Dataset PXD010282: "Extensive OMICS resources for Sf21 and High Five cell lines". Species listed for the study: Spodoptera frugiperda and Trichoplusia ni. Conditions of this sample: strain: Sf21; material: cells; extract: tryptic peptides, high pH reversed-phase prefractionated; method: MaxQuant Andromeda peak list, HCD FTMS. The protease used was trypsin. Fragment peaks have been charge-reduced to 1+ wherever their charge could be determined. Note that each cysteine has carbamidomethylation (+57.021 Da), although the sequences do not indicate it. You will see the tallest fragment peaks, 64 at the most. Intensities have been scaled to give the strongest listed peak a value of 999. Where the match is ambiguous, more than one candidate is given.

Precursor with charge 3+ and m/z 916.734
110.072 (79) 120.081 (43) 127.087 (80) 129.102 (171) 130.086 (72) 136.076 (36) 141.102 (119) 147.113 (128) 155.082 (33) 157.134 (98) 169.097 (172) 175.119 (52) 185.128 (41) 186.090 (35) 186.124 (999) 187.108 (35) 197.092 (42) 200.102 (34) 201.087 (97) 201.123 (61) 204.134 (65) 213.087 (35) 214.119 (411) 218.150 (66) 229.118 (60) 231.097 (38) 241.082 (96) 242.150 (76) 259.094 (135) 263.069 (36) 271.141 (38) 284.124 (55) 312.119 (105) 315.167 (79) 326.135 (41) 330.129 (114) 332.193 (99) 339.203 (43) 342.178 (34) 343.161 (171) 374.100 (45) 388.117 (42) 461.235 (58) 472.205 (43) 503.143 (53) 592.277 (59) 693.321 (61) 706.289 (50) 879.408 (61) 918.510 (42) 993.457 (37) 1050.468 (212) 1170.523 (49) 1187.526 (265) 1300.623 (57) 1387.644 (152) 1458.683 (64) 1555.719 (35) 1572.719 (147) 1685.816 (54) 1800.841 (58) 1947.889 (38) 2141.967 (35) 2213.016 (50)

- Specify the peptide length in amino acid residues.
  24 residues long.

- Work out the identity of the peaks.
  y1 = 147.113; y2 = 218.150; y3 = 332.193; y4 = 461.235; y5 = 592.277; y6 = 693.321; y7 = 879.408; y8 = 993.457; y9 = 1050.468; y10 = 1187.526; y11 = 1300.623; y12 = 1387.644; y13 = 1458.683; y14 = 1572.719; y15 = 1685.816; y16 = 1800.841; y17 = 1947.889; b2 = 214.119; b3 = 343.161; b4 = 472.205; y1-H2O = 129.102; y1-NH3 = 130.086; y2-NH3 = 201.123; y19-CH4SO = 2141.967; b2-NH3 = 197.092; b3-NH3 = 326.135; a2 = 186.124; a3 = 315.167; EA internal = 201.087; VE internal = 229.118; EE-CO internal = 231.097; EE-H2O internal = 241.082; EE internal = 259.094; M(ox)D internal = 263.069; EEA-H2O internal = 312.119; EEA internal = 330.129; Imm-H = 110.072

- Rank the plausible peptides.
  {"NVEEAEEM(ox)DINASLHGNWTMENAK": "very high, 99%"}